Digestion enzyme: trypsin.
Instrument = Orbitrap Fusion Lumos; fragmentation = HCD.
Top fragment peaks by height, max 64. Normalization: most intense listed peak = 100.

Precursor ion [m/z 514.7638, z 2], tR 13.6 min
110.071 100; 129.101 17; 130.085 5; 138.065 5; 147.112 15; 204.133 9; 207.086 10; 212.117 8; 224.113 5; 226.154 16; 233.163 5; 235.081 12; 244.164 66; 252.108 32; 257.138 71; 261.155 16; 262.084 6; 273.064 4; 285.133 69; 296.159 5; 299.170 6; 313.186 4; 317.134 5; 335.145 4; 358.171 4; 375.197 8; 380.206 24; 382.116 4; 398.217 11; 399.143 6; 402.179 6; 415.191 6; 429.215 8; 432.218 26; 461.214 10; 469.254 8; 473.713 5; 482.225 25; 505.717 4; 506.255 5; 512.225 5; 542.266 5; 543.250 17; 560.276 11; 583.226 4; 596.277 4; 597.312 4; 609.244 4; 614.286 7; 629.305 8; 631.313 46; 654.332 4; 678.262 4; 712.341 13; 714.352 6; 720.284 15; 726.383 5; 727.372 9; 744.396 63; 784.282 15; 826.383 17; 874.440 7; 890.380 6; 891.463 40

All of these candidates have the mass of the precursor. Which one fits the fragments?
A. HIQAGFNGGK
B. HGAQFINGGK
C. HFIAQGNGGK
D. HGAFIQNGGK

HFIAQGNGGK, listed as C.

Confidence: 0.99
Matched peaks:
ion	m/z
Imm-H	110.071
y1-18	129.101
y1-17	130.085
y1	147.112
y2	204.133
a2	257.138
y3	261.155
b2	285.133
int. IAQ	313.186
y4-17	358.171
y4	375.197
b3-18	380.206
b3	398.217
y5-17	415.191
y5	432.218
b4	469.254
parent-17(2+)	506.255
y6-17	543.250
y6	560.276
b5	597.312
y7-17	614.286
y7	631.313
b6	654.332
y8-17	727.372
y8	744.396
y9-17	874.440
y9	891.463